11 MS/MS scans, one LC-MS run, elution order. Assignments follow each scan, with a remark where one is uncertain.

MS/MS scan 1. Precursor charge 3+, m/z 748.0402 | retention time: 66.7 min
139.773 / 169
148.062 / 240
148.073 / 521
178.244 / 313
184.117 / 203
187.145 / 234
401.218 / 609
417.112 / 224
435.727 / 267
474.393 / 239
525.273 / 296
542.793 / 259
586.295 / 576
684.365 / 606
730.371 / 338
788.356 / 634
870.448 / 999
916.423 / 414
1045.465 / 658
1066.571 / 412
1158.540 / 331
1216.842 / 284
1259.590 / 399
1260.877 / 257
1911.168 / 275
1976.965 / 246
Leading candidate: IRQESGAQITLEQSN(+0.98)GQPER - fairly high
Calculated monoisotopic mass: 2241.0986 Da | Precursor neutral mass: 2241.099 Da
Annotated peaks: 401.218 y3; 586.295 y5; 788.356 y7; 916.423 y8; 1045.465 y9; 1158.540 y10; 1259.590 y11; 870.448 b8; 435.727 b8 2+; 542.793 b10 2+; 1066.571 b10-H2O

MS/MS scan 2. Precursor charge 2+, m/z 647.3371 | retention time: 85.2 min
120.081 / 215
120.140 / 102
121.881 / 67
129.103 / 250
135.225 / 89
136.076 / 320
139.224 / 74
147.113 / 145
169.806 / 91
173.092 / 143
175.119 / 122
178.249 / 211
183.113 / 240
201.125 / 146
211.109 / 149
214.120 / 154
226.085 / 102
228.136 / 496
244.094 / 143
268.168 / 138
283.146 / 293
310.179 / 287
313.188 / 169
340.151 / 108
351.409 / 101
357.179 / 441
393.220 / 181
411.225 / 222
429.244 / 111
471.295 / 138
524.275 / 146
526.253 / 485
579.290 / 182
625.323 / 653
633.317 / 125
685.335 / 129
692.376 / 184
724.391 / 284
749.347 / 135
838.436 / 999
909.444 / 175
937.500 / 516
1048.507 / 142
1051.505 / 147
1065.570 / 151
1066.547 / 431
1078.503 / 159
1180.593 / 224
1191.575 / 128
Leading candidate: LNQ(+0.98)VNVVSEYK - high
Calculated monoisotopic mass: 1292.6612 Da | Precursor neutral mass: 1292.660 Da
Annotated peaks: 147.113 y1; 310.179 y2; 526.253 y4; 625.323 y5; 724.391 y6; 838.436 y7; 937.500 y8; 1066.547 y9; 1180.593 y10; 228.136 b2; 357.179 b3; 129.103 y1-H2O; 211.109 b2-NH3; 340.151 b3-NH3; 214.120 internal-VN; 244.094 internal-NQ(+0.98); 313.188 internal-VNV; 136.076 imm. Y

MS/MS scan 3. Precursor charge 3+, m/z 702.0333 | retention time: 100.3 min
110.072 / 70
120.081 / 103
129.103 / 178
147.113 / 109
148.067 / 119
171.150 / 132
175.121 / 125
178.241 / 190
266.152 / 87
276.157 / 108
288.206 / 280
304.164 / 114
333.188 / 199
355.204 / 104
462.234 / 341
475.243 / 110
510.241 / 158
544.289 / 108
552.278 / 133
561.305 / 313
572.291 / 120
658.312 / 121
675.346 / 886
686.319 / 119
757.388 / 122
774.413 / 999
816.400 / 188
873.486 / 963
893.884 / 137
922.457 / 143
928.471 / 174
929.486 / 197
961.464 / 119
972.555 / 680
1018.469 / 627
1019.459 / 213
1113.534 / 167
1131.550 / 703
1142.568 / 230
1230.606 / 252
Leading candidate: KQWTSSQDGIVVVNVEASR at M+1 - high
Calculated monoisotopic mass: 2102.0756 Da | Precursor neutral mass: 2103.078 Da (M+1 peak)
Annotated peaks: 175.121 y1; 333.188 y3; 462.234 y4; 561.305 y5; 675.346 y6; 774.413 y7; 873.486 y8; 972.555 y9; 544.289 b4; 1018.469 b9; 1131.550 b10; 1230.606 b11; 658.312 y6-NH3; 757.388 y7-NH3; 120.081 b2-H2O 2+; 1113.534 b10-H2O

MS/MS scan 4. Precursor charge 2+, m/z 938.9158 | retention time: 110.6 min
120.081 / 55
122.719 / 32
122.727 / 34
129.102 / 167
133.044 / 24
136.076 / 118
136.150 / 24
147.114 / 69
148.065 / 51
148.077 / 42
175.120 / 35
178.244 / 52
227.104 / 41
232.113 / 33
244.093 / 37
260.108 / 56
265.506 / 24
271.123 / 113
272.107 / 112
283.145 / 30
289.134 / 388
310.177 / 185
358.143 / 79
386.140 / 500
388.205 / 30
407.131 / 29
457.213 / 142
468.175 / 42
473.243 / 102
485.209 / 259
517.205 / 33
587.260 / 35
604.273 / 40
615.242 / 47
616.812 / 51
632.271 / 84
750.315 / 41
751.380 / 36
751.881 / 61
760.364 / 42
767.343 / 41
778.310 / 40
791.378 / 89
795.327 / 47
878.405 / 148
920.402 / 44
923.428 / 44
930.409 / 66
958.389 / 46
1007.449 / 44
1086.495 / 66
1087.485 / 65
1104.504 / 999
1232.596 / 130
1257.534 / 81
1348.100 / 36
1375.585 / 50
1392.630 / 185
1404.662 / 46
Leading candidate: C(+39.99)ELVC(+57.02)KPESGNFYYK - medium
Precursor neutral mass: 1875.817 Da
Annotated peaks: 147.114 y1; 310.177 y2; 473.243 y3; 791.378 y6; 878.405 y7; 1007.449 y8; 1104.504 y9; 1232.596 y10; 616.812 y10 2+; 1392.630 y11; 386.140 b3; 485.209 b4; 1257.534 b11; 129.102 y1-H2O; 1086.495 y9-H2O; 1087.485 y9-NH3; 358.143 a3; 457.213 a4; 930.409 p-NH3 2+; 227.104 internal-PE; 232.113 internal-VC(+57.02)-CO; 260.108 internal-VC(+57.02); 289.134 internal-C(+57.02)K; 388.205 internal-VC(+57.02)K; 632.271 internal-PESGNF; 120.081 imm. F; 133.044 imm. C(cam); 136.076 imm. Y

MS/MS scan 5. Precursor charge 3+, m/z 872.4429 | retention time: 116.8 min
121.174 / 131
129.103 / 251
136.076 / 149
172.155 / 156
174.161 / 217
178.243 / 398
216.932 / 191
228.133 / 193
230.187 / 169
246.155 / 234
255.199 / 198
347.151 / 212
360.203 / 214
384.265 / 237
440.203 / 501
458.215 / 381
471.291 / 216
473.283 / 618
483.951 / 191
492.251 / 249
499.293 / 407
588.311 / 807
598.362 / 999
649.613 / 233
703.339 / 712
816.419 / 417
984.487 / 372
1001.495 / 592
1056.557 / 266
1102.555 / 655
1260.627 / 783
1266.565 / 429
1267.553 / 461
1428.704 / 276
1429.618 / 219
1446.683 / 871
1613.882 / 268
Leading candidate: VDKGVVPMAGTIGEGTTQGLDDLNAR at M+1 - fairly high
Calculated monoisotopic mass: 2613.3068 Da | Precursor neutral mass: 2614.307 Da (M+1 peak)
Annotated peaks: 246.155 y2; 360.203 y3; 473.283 y4; 588.311 y5; 703.339 y6; 816.419 y7; 1001.495 y9; 1102.555 y10; 1260.627 y12; 1446.683 y14; 499.293 b5; 598.362 b6; 984.487 y9-NH3; 492.251 y9-H2O 2+; 471.291 a5; 228.133 internal-LN

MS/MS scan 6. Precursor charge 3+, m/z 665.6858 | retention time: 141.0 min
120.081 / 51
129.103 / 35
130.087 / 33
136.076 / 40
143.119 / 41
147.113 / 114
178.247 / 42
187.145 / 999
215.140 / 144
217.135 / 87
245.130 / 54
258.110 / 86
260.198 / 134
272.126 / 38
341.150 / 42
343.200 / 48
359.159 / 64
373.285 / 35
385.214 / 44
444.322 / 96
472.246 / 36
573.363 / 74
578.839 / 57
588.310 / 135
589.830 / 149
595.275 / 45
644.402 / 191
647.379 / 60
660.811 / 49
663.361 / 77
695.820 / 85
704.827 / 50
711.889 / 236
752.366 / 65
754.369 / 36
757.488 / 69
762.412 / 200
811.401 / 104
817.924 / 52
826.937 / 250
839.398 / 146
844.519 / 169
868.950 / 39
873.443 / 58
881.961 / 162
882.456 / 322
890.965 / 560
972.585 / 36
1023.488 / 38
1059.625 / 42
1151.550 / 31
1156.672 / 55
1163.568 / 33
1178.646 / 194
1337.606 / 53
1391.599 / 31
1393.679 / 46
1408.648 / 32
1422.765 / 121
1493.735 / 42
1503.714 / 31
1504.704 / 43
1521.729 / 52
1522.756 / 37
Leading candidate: unidentified
Precursor neutral mass: 1994.036 Da

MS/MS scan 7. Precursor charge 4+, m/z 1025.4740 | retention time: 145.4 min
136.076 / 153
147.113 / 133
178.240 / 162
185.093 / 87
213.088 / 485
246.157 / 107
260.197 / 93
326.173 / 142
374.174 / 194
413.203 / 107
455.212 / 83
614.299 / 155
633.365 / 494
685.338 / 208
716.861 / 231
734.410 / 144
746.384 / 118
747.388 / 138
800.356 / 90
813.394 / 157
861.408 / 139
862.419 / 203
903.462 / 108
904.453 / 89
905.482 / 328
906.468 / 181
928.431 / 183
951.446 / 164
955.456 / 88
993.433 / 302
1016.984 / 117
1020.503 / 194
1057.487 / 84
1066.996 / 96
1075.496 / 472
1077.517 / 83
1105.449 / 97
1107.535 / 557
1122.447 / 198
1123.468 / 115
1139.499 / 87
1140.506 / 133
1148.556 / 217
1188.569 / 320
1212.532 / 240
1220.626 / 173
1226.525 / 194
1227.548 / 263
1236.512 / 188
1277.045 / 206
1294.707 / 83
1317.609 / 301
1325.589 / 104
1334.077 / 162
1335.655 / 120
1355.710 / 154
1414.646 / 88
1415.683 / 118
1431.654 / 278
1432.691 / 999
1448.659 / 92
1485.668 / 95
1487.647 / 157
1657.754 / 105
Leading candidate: LAYEHAQDFIENPEKDFTC(+57.02)DELPDISDGNTPFEIK at M+1 - high
Calculated monoisotopic mass: 4096.8524 Da | Precursor neutral mass: 4097.867 Da (M+1 peak)
Annotated peaks: 147.113 y1; 260.197 y2; 633.365 y5; 734.410 y6; 905.482 y8; 1020.503 y9; 1107.535 y10; 1220.626 y11; 1335.655 y12; 1432.691 y13; 716.861 y13 2+; 1057.487 y27 3+; 614.299 b5; 685.338 b6; 813.394 b7; 928.431 b8; 1075.496 b9; 1188.569 b10; 1317.609 b11; 1431.654 b12; 1657.754 b14; 1212.532 b20 2+; 1277.045 b21 2+; 1415.683 y13-NH3; 1325.589 y23-NH3 2+; 1414.646 b12-NH3; 1487.647 b25-NH3 2+; 185.093 internal-PD-CO; 213.088 internal-PD; 326.173 internal-LPD; 374.174 internal-PFE; 413.203 internal-PDIS; 455.212 internal-DELP; 136.076 imm. Y

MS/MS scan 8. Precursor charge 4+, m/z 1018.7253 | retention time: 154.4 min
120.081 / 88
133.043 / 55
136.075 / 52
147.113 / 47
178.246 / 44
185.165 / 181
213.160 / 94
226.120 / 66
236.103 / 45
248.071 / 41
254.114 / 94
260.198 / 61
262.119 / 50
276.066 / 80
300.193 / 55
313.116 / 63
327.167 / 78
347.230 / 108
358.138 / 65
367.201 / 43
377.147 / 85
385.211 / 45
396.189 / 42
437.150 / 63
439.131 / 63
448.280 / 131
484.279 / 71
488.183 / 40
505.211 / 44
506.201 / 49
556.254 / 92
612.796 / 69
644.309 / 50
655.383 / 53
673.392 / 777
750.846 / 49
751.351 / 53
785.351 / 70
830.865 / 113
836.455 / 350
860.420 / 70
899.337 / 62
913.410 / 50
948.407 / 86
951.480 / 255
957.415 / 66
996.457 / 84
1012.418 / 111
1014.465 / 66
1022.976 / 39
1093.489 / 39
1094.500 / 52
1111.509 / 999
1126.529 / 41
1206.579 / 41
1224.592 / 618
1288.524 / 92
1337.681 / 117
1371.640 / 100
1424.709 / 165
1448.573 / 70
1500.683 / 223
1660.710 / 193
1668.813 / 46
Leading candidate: VLSC(+57.02)QN(+0.98)GHVDIFEC(+57.02)PSSLVFNDQSLIC(+57.02)DYPQTSLK - high
Calculated monoisotopic mass: 4070.8700 Da | Precursor neutral mass: 4070.872 Da
Annotated peaks: 147.113 y1; 260.198 y2; 347.230 y3; 448.280 y4; 673.392 y6; 836.455 y7; 951.480 y8; 1111.509 y9; 1337.681 y11; 1424.709 y12; 1206.579 y21 2+; 213.160 b2; 300.193 b3; 996.457 b9; 556.254 b10 2+; 1224.592 b11; 612.796 b11 2+; 1371.640 b12; 1500.683 b13; 750.846 b13 2+; 1660.710 b14; 830.865 b14 2+; 1022.976 b18 2+; 655.383 y6-H2O; 1094.500 y9-NH3; 1093.489 b10-H2O; 957.415 b17-H2O 2+; 185.165 a2; 1014.465 p-NH3 4+; 226.120 internal-PQ; 248.071 internal-SC(+57.02); 262.119 internal-FN; 276.066 internal-C(+57.02)D; 327.167 internal-PQT; 358.138 internal-NDQ; 377.147 internal-FND; 385.211 internal-PSSL; 437.150 internal-FEC(+57.02); 439.131 internal-C(+57.02)DY; 484.279 internal-PSSLV; 120.081 imm. F; 133.043 imm. C(cam); 136.075 imm. Y; 751.351 b13 2+ iso1

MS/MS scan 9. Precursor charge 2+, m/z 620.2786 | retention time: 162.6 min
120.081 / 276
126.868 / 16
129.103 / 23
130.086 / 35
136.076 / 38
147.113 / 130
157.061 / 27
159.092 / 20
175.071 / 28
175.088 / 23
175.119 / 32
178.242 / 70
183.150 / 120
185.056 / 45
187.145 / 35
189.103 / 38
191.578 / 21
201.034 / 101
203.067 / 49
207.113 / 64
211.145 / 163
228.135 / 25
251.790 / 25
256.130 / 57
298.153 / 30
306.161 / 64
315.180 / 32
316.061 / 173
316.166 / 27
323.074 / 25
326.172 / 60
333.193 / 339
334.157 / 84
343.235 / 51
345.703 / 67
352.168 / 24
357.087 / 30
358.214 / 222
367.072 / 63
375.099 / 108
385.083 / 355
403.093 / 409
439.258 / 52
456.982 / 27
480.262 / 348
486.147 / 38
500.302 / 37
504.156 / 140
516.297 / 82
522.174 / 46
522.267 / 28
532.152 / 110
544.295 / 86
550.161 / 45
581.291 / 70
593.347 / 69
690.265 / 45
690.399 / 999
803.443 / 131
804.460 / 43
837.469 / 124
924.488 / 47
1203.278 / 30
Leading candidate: C(+39.99)GDSFPIFWK - medium
Precursor neutral mass: 1238.543 Da
Annotated peaks: 147.113 y1; 333.193 y2; 480.262 y3; 593.347 y4; 690.399 y5; 345.703 y5 2+; 837.469 y6; 201.034 b2; 316.061 b3; 403.093 b4; 550.161 b5; 129.103 y1-H2O; 130.086 y1-NH3; 315.180 y2-H2O; 316.166 y2-NH3; 385.083 b4-H2O; 532.152 b5-H2O; 375.099 a4; 175.071 internal-DS-CO; 183.150 internal-PI-CO; 185.056 internal-DS-H2O; 203.067 internal-DS; 211.145 internal-PI; 306.161 internal-FW-CO; 334.157 internal-FW; 358.214 internal-FPI; 544.295 internal-PIFW; 120.081 imm. F; 159.092 imm. W

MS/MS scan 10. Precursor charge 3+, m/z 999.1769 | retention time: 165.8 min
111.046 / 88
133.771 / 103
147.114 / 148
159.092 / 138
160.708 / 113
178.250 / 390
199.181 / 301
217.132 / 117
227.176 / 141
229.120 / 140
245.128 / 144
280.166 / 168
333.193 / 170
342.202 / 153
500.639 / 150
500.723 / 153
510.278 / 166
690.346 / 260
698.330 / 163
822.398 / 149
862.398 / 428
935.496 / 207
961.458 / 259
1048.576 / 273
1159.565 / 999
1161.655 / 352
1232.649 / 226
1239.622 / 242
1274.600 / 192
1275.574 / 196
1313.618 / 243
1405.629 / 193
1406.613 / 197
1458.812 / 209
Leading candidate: LLDNVSVHGILLDSIMDPTVGDLDEWK at M+1 - high
Calculated monoisotopic mass: 2993.5056 Da | Precursor neutral mass: 2994.509 Da (M+1 peak)
Annotated peaks: 147.114 y1; 333.193 y2; 690.346 y5; 862.398 y7; 961.458 y8; 1159.565 y10; 1274.600 y11; 1405.629 y12; 227.176 b2; 342.202 b3; 935.496 b9; 1048.576 b10; 1161.655 b11; 1458.812 b14-H2O; 199.181 a2; 229.120 internal-LD; 159.092 imm. W

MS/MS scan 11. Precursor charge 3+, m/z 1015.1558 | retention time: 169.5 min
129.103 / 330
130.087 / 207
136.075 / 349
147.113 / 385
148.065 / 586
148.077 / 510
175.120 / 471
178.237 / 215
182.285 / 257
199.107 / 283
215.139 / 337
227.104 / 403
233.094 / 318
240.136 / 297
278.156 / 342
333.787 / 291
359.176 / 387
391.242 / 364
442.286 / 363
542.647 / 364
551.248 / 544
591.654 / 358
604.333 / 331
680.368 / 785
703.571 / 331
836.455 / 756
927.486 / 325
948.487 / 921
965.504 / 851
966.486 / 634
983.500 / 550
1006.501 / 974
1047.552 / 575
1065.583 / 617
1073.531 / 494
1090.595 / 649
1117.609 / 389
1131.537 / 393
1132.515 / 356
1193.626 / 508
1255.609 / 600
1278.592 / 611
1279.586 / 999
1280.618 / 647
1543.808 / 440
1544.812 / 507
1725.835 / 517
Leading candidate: GNEMSEVLRDFPELTMEVEGVTTSIMK at M+1 - fairly high
Calculated monoisotopic mass: 3041.4396 Da | Precursor neutral mass: 3042.446 Da (M+1 peak)
Annotated peaks: 147.113 y1; 278.156 y2; 391.242 y3; 680.368 y6; 836.455 y8; 965.504 y9; 1193.626 y11; 1131.537 b10; 1278.592 b11; 1132.515 b20 2+; 129.103 y1-H2O; 130.087 y1-NH3; 948.487 y9-NH3; 1047.552 y10-NH3; 1279.586 b11 iso1

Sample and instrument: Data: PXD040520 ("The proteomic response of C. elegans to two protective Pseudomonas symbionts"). The biological material was derived from Caenorhabditis elegans. Recorded for this sample: material: whole body; genotype: wild type; treatment: Pseudomonas lurida MYb11; time: 12 h post L4 (young adult); medium: peptone-free medium plates. Cleaved with trypsin. Acquisition details: instrument Orbitrap Fusion Lumos, fragmentation HCD.